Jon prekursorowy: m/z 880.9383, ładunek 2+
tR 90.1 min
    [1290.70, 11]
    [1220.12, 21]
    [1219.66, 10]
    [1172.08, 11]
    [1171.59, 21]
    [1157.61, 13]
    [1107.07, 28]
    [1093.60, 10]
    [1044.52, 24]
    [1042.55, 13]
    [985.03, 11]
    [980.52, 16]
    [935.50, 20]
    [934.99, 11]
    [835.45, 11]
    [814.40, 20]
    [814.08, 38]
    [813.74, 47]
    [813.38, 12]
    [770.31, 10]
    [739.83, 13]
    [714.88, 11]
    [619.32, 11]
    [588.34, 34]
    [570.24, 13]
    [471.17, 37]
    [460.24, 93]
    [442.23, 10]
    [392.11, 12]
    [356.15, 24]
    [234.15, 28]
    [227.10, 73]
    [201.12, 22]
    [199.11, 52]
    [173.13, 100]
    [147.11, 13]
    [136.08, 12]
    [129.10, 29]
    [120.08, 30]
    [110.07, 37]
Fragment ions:
- 147.11: y1+ +K
- 1044.52: y10+
- 1157.61: y11+ +I
- 129.10: y1-H2O+
- 813.38: b8-H2O+
- 120.08: Imm-F
- 136.08: Imm-Y
Proposed peptide: VN(deam)EM(ox)IIGGGMAYTFLK
Confidence: tentative, 55%

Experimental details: Source species: Homo sapiens. Conditions of this sample: strain: U-2 OS; material: cells. Digestion was done with trypsin. Setup: Q Exactive HF, HCD.